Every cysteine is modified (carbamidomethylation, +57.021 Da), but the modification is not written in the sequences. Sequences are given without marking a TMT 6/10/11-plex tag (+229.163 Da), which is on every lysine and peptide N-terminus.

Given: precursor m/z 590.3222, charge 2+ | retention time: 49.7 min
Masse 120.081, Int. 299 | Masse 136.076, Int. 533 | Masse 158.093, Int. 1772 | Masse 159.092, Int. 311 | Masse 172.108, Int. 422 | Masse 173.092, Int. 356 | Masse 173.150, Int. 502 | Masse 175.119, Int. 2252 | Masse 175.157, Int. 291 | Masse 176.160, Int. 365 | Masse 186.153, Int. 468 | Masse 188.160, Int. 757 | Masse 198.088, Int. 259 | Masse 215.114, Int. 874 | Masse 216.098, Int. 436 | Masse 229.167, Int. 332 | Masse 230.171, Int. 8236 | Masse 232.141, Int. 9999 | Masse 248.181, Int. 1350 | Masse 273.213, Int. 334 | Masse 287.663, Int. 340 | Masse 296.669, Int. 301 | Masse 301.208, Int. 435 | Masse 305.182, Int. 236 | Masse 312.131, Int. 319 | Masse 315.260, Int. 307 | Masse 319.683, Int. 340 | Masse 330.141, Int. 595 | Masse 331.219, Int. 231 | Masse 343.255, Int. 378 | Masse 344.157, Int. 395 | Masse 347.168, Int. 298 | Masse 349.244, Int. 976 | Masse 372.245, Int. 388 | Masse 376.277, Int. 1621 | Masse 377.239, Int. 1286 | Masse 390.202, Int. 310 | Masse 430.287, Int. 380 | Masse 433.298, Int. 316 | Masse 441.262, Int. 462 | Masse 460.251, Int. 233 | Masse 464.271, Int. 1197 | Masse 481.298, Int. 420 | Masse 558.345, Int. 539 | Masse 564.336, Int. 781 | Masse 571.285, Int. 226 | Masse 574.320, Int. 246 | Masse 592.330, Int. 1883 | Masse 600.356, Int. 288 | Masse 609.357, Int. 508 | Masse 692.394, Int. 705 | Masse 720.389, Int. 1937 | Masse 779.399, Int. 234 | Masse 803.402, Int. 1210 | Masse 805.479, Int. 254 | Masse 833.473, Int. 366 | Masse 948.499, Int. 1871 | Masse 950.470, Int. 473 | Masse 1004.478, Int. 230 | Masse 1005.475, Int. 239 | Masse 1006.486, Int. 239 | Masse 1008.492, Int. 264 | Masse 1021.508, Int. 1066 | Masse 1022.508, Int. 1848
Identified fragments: y1+ +R 175.119, y2+ +G 232.141, y3+ +D 347.168, y4+ +L 460.251, y7+ +SQQ 803.402, b1+ +F 377.239, b2+ +S 464.271, b3+ +Q 592.330, b4+ +Q 720.389, b5+ +L 833.473, b6+ +D 948.499, y1-NH3+ 158.093, y2-NH3+ 215.114, y3-NH3+ 330.141, y5-NH3+ 571.285, b3-H2O+ 574.320, a1+ 349.244, a3+ 564.336, a4+ 692.394, a5+ 805.479, int. SQ-H2O 198.088, int. SQ 216.098, int. SQQ 344.157, immonium F 120.081, whole tag 230.171
Match: FSQQLDGR [confident]
Mods: only the fixed ones | Chemical formula: C48[13C]4H83N14[15N]O16 | Theoretical neutral mass: 1178.6247 Da | Error: +4.4 ppm | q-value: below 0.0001 | Protein's organism: Mus musculus | Observed mass: 1178.630 Da

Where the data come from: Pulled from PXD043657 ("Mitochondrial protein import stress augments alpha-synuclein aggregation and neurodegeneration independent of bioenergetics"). Sampled organism(s): Mus musculus. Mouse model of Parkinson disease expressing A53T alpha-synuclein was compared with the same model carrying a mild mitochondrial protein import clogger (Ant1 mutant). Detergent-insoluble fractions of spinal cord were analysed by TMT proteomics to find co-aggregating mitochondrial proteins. Proteolysis was carried out with trypsin. Which instrument? Orbitrap Fusion Lumos.